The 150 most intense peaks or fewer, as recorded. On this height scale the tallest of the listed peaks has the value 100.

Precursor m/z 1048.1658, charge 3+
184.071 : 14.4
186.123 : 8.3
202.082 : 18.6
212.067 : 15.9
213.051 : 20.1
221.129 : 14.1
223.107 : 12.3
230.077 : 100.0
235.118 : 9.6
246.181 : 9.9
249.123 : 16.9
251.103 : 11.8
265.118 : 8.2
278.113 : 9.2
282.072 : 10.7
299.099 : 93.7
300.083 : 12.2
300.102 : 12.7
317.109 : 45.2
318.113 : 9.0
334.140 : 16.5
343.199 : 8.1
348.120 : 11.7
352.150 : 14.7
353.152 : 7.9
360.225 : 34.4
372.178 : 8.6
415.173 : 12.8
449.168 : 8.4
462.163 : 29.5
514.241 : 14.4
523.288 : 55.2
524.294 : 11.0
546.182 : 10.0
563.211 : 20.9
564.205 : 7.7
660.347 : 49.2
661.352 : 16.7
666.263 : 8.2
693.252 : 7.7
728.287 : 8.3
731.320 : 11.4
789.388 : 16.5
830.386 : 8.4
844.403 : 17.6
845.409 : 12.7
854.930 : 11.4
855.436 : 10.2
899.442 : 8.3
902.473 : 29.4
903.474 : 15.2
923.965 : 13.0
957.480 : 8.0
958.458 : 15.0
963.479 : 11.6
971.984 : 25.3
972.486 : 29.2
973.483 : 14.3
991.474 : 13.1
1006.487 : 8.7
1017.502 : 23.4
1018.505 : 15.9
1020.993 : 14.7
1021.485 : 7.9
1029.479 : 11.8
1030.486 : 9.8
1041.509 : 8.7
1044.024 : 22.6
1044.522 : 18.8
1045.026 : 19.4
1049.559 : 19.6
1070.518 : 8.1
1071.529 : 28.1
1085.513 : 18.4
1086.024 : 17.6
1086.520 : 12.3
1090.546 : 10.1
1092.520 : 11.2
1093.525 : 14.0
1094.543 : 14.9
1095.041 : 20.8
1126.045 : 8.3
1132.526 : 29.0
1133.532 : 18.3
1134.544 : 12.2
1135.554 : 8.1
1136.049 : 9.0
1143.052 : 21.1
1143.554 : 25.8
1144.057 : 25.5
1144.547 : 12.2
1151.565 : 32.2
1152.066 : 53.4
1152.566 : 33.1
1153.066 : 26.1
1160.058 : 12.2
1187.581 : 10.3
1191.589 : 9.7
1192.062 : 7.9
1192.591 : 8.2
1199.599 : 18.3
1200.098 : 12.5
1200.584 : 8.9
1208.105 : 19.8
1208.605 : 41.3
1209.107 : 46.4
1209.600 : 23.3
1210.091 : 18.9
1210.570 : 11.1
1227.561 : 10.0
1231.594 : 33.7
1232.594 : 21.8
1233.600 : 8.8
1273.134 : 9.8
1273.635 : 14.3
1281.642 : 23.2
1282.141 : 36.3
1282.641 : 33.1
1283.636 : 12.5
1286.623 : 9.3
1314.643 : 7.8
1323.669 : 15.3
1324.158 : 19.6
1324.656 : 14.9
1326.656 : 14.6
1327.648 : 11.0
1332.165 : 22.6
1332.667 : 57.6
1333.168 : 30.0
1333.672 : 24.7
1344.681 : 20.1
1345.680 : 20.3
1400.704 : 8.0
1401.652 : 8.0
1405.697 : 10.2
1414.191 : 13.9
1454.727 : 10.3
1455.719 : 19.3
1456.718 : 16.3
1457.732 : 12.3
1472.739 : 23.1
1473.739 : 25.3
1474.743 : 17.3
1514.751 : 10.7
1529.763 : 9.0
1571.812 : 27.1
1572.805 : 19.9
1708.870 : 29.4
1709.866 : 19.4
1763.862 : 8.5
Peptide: NDSYTFLNTGSPHHVQIVDDLEHYNVK, probability 0.99
Modified residues: none
Theoretical neutral mass: 3141.4792 Da
Precursor mass error: -1.2 ppm
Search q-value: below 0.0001
From protein: Diaminopimelate epimerase (dapF, A5FP09)
Residues: 127-153
Stretches of unproven order: N1-D2, G10-S11, P12-H13, V26-K27
Labelled peaks:
- a2, 202.082
- b2-H2O, 212.067
- b2-NH3, 213.051
- int. TF-CO, 221.129
- int. SY-CO, 223.107
- b2, 230.077
- int. PH, 235.118
- y2, 246.181
- int. TF, 249.123
- int. SY, 251.103
- int. YT, 265.118
- int. YN, 278.113
- b3-H2O, 299.099
- b3-NH3, 300.083
- b3-H2O isotope, 300.102
- b3, 317.109
- b3 isotope, 318.113
- int. SYT-H2O, 334.140
- y3-NH3, 343.199
- int. SYT, 352.150
- int. SYT isotope, 353.152
- y3, 360.225
- int. PHH, 372.178
- int. HYN, 415.173
- b4-H2O, 462.163
- int. HYNV, 514.241
- y4, 523.288
- y4 isotope, 524.294
- b5-H2O, 563.211
- y5, 660.347
- y5 isotope, 661.352
- b6, 728.287
- y6, 789.388
- y14^2+, 854.930
- y14^2+ isotope, 855.436
- y7, 902.473
- y7 isotope, 903.474
- y16-NH3^2+, 963.479
- y16^2+, 971.984
- y16^2+ isotope, 972.486
- y8, 1017.502
- y8 isotope, 1018.505
- y18^2+, 1044.024
- y18^2+ isotope, 1044.522
- y18^2+ 2nd isotope, 1045.026
- y19^2+, 1094.543
- y19^2+ isotope, 1095.041
- y9, 1132.526
- y9 isotope, 1133.532
- y9 2nd isotope, 1134.544
- y9 3rd isotope, 1135.554
- y20-NH3^2+, 1143.052
- y20-NH3^2+ isotope, 1143.554
- y20-NH3^2+ 2nd isotope, 1144.057
- y20^2+, 1151.565
- y20^2+ isotope, 1152.066
- y20^2+ 2nd isotope, 1152.566
- y20^2+ 3rd isotope, 1153.066
- y21-NH3^2+, 1199.599
- y21-NH3^2+ isotope, 1200.098
- y21^2+, 1208.105
- y21^2+ isotope, 1208.605
- y21^2+ 2nd isotope, 1209.107
- y21^2+ 3rd isotope, 1209.600
- y10, 1231.594
- y10 isotope, 1232.594
- y10 2nd isotope, 1233.600
- y22-NH3^2+, 1273.134
- y22-NH3^2+ isotope, 1273.635
- y22^2+, 1281.642
- y22^2+ isotope, 1282.141
- y22^2+ 2nd isotope, 1282.641
- y23^2+, 1332.165
- y23^2+ isotope, 1332.667
- y23^2+ 2nd isotope, 1333.168
- y23^2+ 3rd isotope, 1333.672
- y11, 1344.681
- y11 isotope, 1345.680
- y12-H2O, 1454.727
- y12-NH3, 1455.719
- y12-NH3 isotope, 1456.718
- y12-NH3 2nd isotope, 1457.732
- y12, 1472.739
- y12 isotope, 1473.739
- y12 2nd isotope, 1474.743
- y13, 1571.812
- y13 isotope, 1572.805
- y14, 1708.870
- y14 isotope, 1709.866

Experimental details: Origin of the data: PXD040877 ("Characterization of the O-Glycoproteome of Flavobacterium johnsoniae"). Taxon: Flavobacterium johnsoniae UW101. The sample: strain: UW101; extract: SDS-PAGE gel bands, trypsin digest. Cleavage enzyme: trypsin. Spectra were acquired on Orbitrap Fusion Lumos.